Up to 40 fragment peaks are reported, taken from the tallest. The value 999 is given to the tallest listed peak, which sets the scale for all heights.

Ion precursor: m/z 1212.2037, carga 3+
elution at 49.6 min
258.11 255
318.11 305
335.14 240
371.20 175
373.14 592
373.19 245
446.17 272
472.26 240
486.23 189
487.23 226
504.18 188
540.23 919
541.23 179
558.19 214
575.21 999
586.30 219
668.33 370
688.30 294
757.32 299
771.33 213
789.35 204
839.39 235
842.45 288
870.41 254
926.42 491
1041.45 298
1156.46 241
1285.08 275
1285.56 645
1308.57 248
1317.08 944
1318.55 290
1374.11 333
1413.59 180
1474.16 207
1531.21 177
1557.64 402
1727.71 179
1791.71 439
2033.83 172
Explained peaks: 258.11 = int(QE), 318.11 = b3, 371.20 = int(QEI), 373.14 = int(DQE), 373.19 = int(PQF), 446.17 = b4, 472.26 = int(PQFV), 487.23 = int(NPQF), 504.18 = int(MDQE), 540.23 = y5, 558.19 = b5-NH3, 575.21 = b5, 668.33 = y6, 688.30 = b6, 771.33 = b7-H2O, 789.35 = b7, 839.39 = y8, 842.45 = int(PQFVQK(+114.04)), 870.41 = b8-H2O, 926.42 = y9, 1041.45 = y10, 1156.46 = y11, 1285.08 = y23-CH4SO(2+), 1308.57 = y23-NH3(2+), 1317.08 = y23(2+), 1374.11 = y24(2+), 1413.59 = y13, 1474.16 = y26(2+), 1557.64 = y15, 1727.71 = y17-CH4SO, 1791.71 = y17, 2033.83 = y18
Proposed peptides: {"AMDQEITVNPQFVQK(+114.04)SM(+15.99)GSQEDDSGNKPSSYS": "99%"}
Modifications: a diglycine remnant of ubiquitin on K15 and oxidation on M17
Bond coverage: 17 of 31
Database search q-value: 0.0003
Taxon: Homo sapiens
Residues whose order the peaks leave open: A1-D3, P10-Q14, S16-M17, G18-S19, Q20-E21, G25-N26, P28-S32

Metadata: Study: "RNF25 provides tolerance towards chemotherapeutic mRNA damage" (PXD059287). Origin (species): Homo sapiens. Recorded for this sample: strain: HAP1; material: cells; dose: 5 µM; time: 4 hours; extract: diGly (ubiquitin remnant) peptide enrichment. Enzyme: trypsin. Spectra were recorded on Q Exactive Plus using HCD fragmentation.